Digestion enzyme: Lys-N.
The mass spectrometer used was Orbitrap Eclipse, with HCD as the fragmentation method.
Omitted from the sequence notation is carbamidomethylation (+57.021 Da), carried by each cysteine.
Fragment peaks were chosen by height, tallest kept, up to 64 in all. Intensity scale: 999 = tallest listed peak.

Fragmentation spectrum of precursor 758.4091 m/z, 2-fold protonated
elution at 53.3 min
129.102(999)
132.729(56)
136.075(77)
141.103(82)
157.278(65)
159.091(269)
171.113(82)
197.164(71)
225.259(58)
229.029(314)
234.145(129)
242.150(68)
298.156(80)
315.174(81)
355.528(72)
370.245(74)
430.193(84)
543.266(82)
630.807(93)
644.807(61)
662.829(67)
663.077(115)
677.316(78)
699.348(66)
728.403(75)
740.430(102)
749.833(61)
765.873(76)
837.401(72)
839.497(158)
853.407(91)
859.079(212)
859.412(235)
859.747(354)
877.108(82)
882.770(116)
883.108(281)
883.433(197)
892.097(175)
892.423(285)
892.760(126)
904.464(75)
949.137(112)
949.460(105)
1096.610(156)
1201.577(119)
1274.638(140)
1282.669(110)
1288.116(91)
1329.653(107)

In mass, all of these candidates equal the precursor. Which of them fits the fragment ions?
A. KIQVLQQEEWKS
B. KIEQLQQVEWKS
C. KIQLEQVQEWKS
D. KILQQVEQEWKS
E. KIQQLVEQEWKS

Option C: KIQLEQVQEWKS. b and y ion matches: 5 for A, 6 for B, 9 for C, 6 for D and 7 for E.

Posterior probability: 99%
Ions assigned:
159.09,immonium W
839.50,b7
1096.61,b9
1274.64,y10
234.15,y2
1282.67,b10
740.43,b6
677.32,y5
904.46,y7
370.25,b3